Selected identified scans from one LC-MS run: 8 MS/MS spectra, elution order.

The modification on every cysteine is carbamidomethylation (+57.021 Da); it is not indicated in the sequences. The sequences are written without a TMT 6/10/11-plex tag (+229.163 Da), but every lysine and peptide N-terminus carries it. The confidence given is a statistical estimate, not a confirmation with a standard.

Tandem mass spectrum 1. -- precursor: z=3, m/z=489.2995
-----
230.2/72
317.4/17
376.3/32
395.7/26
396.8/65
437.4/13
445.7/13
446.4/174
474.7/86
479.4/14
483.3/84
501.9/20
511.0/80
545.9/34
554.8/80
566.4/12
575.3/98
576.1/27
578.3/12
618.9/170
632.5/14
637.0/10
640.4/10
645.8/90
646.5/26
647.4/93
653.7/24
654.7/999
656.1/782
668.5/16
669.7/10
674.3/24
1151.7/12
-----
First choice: SEETGKK - very likely, 85%
Bonds covered: 4 of 6
Order taken from the database: S1-E2, G5-K6
Peaks accounted for:
- y1, 376.3
- y3²⁺, 395.7
- y4²⁺ or b2, 446.4
- p-H2O³⁺, 483.3
- y5-H2O²⁺, 501.9
- y5²⁺, 511.0
- b6²⁺, 545.9
- b3, 575.3
- b3 13C, 576.1

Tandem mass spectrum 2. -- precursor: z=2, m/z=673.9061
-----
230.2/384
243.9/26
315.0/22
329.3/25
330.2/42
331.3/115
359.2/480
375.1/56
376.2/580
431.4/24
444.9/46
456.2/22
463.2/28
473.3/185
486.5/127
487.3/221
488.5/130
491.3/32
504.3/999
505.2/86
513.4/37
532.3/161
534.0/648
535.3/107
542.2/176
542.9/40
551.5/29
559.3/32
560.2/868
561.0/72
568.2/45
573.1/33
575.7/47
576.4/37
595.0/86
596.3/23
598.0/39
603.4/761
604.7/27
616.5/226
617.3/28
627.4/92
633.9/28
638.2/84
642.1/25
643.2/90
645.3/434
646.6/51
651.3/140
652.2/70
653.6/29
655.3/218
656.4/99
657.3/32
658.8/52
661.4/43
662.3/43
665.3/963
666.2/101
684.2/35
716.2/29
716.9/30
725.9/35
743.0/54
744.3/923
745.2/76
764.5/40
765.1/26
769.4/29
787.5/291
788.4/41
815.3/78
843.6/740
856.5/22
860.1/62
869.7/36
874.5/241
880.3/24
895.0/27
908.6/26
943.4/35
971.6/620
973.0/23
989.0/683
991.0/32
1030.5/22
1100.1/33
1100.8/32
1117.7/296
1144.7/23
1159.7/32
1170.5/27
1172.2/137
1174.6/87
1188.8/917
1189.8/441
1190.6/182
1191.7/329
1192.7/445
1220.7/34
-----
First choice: ENSIAVQK - near certain, 98%
Bonds covered: 6 of 7
Order taken from the database: I4-A5
Peaks accounted for:
- a1, 331.3
- b1, 359.2
- y1, 376.2
- b2-NH3, 456.2
- b2, 473.3
- y2-NH3, 487.3
- y2, 504.3
- y2 13C, 505.2
- a3, 532.3
- b3-H2O, 542.2
- b3, 560.2
- b3 13C, 561.0
- y3, 603.4
- b4-H2O, 655.3
- b4-H2O 13C, 656.4
- p-H2O²⁺, 665.3
- b5, 744.3
- b5 13C, 745.2
- y5, 787.5
- y5 13C, 788.4
- b6, 843.6
- y6-H2O, 856.5
- y6, 874.5
- b7, 971.6

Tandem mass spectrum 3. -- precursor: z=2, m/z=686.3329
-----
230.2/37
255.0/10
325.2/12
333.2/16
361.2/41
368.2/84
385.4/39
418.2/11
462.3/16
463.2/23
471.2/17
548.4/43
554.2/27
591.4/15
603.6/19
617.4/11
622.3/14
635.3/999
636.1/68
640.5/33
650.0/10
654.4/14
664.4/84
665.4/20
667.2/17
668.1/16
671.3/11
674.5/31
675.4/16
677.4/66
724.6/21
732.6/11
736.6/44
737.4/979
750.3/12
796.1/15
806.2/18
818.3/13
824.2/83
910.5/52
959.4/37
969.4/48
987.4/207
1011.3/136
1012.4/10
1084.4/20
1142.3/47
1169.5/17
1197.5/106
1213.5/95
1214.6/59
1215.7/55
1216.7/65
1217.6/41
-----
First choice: MTCDSYPIR - near certain, 99%
Bonds covered: 6 of 8
Order taken from the database: C3-D4, P7-I8
Peaks accounted for:
- b1, 361.2
- y3-NH3, 368.2
- y3, 385.4
- y4, 548.4
- y5, 635.3
- y5 13C, 636.1
- p-H2O²⁺, 677.4
- b4, 737.4
- b5, 824.2
- y7, 910.5
- a6, 959.4
- b6-H2O, 969.4
- b6, 987.4
- y8, 1011.3
- y8 13C, 1012.4
- b8, 1197.5

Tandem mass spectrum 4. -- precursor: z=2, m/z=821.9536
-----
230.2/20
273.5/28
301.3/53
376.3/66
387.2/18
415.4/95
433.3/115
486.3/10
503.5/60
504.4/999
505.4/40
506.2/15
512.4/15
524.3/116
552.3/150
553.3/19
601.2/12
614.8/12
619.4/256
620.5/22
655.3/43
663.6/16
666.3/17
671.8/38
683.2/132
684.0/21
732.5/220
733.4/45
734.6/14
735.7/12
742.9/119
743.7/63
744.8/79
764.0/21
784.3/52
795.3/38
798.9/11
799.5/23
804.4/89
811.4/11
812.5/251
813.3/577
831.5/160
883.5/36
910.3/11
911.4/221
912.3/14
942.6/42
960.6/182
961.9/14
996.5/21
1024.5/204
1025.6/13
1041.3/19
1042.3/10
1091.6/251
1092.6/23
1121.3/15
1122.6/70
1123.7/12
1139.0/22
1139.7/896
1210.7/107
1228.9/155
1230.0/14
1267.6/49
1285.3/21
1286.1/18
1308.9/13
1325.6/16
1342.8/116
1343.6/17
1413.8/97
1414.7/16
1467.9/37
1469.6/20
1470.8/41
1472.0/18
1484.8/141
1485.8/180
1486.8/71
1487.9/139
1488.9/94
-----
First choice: ANHMEVLDAGK - near certain, 99%
Bonds covered: 9 of 10
Order taken from the database: N2-H3
Peaks accounted for:
- b1, 301.3
- y1, 376.3
- b2 or y2-H2O, 415.4
- y2, 433.3
- y3, 504.4
- y3 13C, 505.4
- a3, 524.3
- b3, 552.3
- b3 13C, 553.3
- y4, 619.4
- y4 13C, 620.5
- a4, 655.3
- b4, 683.2
- y5, 732.5
- y5 13C, 733.4
- b5-NH3, 795.3
- b5, 812.5
- p-H2O²⁺, 813.3
- y6, 831.5
- a6, 883.5
- b6, 911.4
- b6 13C, 912.3
- y7-H2O, 942.6
- y7, 960.6
- b7, 1024.5
- b7 13C, 1025.6
- y8, 1091.6
- y8 13C, 1092.6
- b8-NH3, 1122.6
- b8-NH3 13C, 1123.7
- b8, 1139.7
- b9, 1210.7
- b10, 1267.6
- y10, 1342.8

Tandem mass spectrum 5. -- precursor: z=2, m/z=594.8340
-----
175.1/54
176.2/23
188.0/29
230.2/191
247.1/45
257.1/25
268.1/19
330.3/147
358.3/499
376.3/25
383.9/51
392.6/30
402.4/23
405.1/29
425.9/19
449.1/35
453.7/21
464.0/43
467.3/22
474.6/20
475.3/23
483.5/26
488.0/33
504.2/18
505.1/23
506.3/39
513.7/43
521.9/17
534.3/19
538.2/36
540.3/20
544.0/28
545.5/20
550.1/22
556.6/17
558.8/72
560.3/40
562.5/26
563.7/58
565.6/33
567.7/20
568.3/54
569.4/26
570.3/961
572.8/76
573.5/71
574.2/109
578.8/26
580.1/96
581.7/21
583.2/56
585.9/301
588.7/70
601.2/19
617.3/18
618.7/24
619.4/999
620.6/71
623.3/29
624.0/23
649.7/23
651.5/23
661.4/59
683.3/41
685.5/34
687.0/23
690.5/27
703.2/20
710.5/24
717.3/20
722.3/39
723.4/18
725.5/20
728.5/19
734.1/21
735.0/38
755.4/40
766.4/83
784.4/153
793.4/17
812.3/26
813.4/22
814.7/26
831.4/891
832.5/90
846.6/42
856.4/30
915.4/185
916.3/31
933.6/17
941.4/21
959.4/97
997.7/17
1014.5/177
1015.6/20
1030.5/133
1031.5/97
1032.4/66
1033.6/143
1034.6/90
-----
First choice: QPDLTMVR - near certain, 99%
Bonds covered: 6 of 7
Order taken from the database: P2-D3
Peaks accounted for:
- y1, 175.1
- a1, 330.3
- b1, 358.3
- y4, 506.3
- b3, 570.3
- p-H2O²⁺, 585.9
- y5, 619.4
- y5 13C, 620.6
- b4, 683.3
- y6-NH3, 717.3
- b5-H2O, 766.4
- b5, 784.4
- y7, 831.4
- y7 13C, 832.5
- b6, 915.4
- b6 13C, 916.3
- b7, 1014.5
- b7 13C, 1015.6

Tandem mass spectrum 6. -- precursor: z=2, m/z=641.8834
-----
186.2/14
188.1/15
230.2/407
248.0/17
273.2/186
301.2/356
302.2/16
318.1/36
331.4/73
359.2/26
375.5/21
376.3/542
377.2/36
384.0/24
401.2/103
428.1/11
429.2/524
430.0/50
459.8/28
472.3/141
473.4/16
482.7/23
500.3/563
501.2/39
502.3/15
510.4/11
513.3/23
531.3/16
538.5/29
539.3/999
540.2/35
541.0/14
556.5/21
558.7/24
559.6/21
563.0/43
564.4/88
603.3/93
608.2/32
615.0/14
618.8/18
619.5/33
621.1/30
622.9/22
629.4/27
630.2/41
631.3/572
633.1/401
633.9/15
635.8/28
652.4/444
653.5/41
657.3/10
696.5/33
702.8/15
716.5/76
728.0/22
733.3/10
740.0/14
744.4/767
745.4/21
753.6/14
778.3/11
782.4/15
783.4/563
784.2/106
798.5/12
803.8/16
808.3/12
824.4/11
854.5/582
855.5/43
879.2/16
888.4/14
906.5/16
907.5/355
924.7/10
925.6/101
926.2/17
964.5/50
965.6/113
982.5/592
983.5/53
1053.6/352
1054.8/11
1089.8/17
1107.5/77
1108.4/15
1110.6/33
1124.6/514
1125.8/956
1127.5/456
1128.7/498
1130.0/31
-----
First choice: AQAMIYK - near certain, 99%
Bonds covered: 6 of 6
Order taken from the database: none
Peaks accounted for:
- a1, 273.2
- b1, 301.2
- y1-NH3, 359.2
- y1, 376.3
- y1 13C, 377.2
- a2, 401.2
- b2, 429.2
- a3, 472.3
- b3, 500.3
- b3 13C, 501.2
- y2, 539.3
- y2 13C, 540.2
- a4, 603.3
- b4, 631.3
- p-H2O²⁺, 633.1
- y3, 652.4
- y3 13C, 653.5
- a5, 716.5
- b5, 744.4
- b5 13C, 745.4
- y4, 783.4
- y4 13C, 784.2
- y5, 854.5
- y5 13C, 855.5
- b6, 907.5
- y6-NH3, 965.6
- y6, 982.5
- y6 13C, 983.5

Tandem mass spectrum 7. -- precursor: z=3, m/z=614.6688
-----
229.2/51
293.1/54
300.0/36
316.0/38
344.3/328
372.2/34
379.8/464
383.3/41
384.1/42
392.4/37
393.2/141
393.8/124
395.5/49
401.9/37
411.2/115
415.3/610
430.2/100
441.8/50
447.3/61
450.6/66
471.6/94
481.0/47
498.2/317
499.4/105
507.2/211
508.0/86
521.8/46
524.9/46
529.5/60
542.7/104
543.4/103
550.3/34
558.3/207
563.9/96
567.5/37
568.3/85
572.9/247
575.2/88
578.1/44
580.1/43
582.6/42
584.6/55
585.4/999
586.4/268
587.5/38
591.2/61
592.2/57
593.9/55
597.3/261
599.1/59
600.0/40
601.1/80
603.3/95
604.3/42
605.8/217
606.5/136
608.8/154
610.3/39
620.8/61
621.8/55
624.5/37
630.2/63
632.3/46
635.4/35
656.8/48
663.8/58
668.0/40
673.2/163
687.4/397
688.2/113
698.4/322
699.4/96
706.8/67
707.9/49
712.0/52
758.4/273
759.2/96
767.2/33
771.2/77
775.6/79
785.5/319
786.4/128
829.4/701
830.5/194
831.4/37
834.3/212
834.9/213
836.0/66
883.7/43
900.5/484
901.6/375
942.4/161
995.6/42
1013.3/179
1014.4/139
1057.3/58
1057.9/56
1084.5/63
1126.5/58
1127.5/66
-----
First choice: TVQEAALDSISSHVR - near certain, 99%
Bonds covered: 12 of 14
Order taken from the database: T1-V2, H13-V14
Peaks accounted for:
- b4²⁺, 344.3
- b5²⁺ or y11-H2O³⁺, 379.8
- y7²⁺ or y3-H2O, 393.2
- y3, 411.2
- b6²⁺, 415.3
- b2, 430.2
- b7²⁺ or y13³⁺, 471.6
- y4, 498.2
- y4 13C, 499.4
- y9²⁺, 507.2
- y10²⁺, 542.7
- b3, 558.3
- b9-H2O²⁺, 563.9
- y5-NH3, 568.3
- b9²⁺, 572.9
- y5, 585.4
- y5 13C, 586.4
- p-H2O³⁺, 608.8
- b4, 687.4
- b4 13C, 688.2
- y6, 698.4
- y6 13C, 699.4
- y13²⁺, 706.8
- b5, 758.4
- b5 13C, 759.2
- y7, 785.5
- y7 13C, 786.4
- b6, 829.4
- b6 13C, 830.5
- b14²⁺, 834.9
- y8, 900.5
- y9-H2O, 995.6
- y10, 1084.5

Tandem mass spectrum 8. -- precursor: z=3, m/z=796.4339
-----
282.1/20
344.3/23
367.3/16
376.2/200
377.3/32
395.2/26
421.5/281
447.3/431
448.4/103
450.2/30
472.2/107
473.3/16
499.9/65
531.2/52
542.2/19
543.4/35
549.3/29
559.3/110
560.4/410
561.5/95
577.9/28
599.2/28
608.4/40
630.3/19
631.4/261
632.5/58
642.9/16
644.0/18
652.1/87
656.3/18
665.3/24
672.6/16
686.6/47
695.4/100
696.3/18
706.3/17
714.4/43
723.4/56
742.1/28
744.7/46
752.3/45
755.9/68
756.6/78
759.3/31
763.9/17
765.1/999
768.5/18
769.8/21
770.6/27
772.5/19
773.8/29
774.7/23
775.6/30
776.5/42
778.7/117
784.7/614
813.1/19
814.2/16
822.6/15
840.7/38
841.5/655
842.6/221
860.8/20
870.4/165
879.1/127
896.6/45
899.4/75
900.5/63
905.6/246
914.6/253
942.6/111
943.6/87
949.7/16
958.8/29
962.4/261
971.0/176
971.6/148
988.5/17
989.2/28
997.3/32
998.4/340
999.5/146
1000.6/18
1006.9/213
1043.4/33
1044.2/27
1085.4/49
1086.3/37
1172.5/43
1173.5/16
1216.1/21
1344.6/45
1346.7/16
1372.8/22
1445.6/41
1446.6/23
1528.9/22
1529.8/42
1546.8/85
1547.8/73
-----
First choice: NGASPNEVSSDGTTPLAIAK - near certain, 99%
Bonds covered: 15 of 19
Order taken from the database: G2-A3, N6-E7, D11-G12, P15-L16
Peaks accounted for:
- b1, 344.3
- y1, 376.2
- y1 13C, 377.3
- y6²⁺, 421.5
- y2, 447.3
- y2 13C, 448.4
- b3, 472.2
- b3 13C, 473.3
- a4, 531.2
- b4, 559.3
- y3, 560.4
- y3 13C, 561.5
- b10-H2O²⁺, 577.9
- y10²⁺, 608.4
- y4, 631.4
- y4 13C, 632.5
- y11²⁺, 652.1
- b5, 656.3
- y12²⁺, 695.4
- b13-H2O²⁺, 714.4
- b13²⁺, 723.4
- b14-H2O²⁺, 765.1
- b14²⁺, 773.8
- y6, 841.5
- y6 13C, 842.6
- b16-H2O²⁺ or b16-NH3²⁺, 870.4
- b16²⁺, 879.1
- b7, 899.4
- b17-H2O²⁺, 905.6
- b17²⁺, 914.6
- y7, 942.6
- b18²⁺, 971.0
- b8, 998.4
- b8 13C, 999.5
- b19²⁺, 1006.9
- b9, 1085.4
- b9 13C, 1086.3
- b10, 1172.5
- b10 13C, 1173.5
- b12, 1344.6
- b13, 1445.6
- b13 13C, 1446.6
- b14, 1546.8
- b14 13C, 1547.8

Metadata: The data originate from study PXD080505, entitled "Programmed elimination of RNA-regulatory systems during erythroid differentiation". Species in the dataset: Homo sapiens and Mus musculus. Sample details: material: sorted blood reticulocytes; method: TMT multiplexed, SPS-MS3 with FAIMS; fraction: BPRP fraction 02. Protein cleavage by trypsin. These are CID spectra. Low-resolution MS/MS; allow 0.5 m/z on fragment masses.